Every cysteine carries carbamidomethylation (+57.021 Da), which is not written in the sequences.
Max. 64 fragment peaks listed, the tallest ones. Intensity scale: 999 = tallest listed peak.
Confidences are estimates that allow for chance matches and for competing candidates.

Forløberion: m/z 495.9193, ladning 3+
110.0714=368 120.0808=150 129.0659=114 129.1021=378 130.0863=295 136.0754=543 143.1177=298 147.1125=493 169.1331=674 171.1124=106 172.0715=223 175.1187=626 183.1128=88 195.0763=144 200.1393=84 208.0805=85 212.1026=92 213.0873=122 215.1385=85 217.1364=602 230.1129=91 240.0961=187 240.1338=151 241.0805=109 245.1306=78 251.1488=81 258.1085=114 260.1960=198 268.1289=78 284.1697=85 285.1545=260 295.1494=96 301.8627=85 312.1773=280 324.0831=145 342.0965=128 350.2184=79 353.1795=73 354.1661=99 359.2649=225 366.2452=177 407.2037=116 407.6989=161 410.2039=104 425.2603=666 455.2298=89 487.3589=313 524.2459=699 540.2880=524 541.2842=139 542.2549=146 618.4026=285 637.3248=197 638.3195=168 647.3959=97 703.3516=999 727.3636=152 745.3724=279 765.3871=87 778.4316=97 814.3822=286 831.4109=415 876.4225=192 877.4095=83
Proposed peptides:
1. QELGNLQYDLHR [99%]
Precursor mass error: -0.8 ppm | Bonds covered: 8 of 11 | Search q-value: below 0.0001 | Order taken from the database: Q1-E2, L3-N5
Annotated peaks:
m/z 110.0714: imm H
m/z 136.0754: imm Y
m/z 143.1177: internal-LG-CO
m/z 171.1124: internal-LG
m/z 172.0715: internal-GN
m/z 175.1187: y1
m/z 230.1129: a2
m/z 240.0961: b2-H2O
m/z 241.0805: b2-NH3
m/z 251.1488: internal-LH
m/z 258.1085: b2
m/z 285.1545: internal-LGN
m/z 295.1494: y2-NH3
m/z 312.1773: y2
m/z 353.1795: b3-H2O
m/z 354.1661: b3-NH3
m/z 407.2037: y6-H2O++
m/z 407.6989: y6-NH3++
m/z 410.2039: b4-H2O
m/z 425.2603: y3
m/z 524.2459: b5-H2O
m/z 540.2880: y4
m/z 542.2549: b5
m/z 637.3248: b6-H2O
m/z 638.3195: b6-NH3
m/z 703.3516: y5
m/z 765.3871: b7-H2O
m/z 814.3822: y6-NH3
m/z 831.4109: y6

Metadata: The digesting enzyme was trypsin. Instrument: Q Exactive, HCD.